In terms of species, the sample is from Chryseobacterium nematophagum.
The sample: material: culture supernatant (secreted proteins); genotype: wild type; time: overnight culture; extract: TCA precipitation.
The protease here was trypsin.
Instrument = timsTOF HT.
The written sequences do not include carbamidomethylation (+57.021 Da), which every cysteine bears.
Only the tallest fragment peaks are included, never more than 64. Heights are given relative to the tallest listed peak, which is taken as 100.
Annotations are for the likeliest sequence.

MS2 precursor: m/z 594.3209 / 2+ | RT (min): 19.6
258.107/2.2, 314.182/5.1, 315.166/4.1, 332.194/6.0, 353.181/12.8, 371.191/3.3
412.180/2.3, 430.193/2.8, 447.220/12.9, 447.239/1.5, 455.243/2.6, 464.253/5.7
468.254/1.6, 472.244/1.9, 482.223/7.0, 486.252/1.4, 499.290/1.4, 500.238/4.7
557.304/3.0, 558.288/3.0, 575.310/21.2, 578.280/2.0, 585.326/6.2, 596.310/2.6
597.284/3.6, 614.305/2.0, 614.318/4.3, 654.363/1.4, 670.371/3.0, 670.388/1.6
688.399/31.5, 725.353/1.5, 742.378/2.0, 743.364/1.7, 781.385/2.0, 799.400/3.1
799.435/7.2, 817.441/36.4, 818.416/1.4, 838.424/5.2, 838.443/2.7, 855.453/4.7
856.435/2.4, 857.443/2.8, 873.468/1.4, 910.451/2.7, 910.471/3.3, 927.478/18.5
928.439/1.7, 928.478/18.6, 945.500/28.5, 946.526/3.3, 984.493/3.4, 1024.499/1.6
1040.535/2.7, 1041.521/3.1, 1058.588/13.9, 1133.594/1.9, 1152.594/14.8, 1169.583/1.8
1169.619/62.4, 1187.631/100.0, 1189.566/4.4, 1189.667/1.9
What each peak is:
ion	m/z
y3	332.194
y4	447.220
y5	575.310
y6	688.399
y7	817.441
y8	945.500
y9	1058.588
b3	371.191
b4	500.238
b7	856.435
b8	984.493
b9	1041.521
y3-18	314.182
y3-17	315.166
y4-17	430.193
y5-18	557.304
y5-17	558.288
y6-18	670.388
y7-18	799.435
y8-18	927.478
y8-17	928.478
y8-18^2	464.253
b3-18	353.181
b4-18	482.223
b7-18	838.424
b9-17	1024.499
prec	1187.631
internal QE	258.107
internal ELKD	486.252
internal QELK	499.290
Plausible peptides:
1. ELQELKDQGK (80%)
2. EIQELKDQGK (15%)
The sequence fits with Ile and with Leu.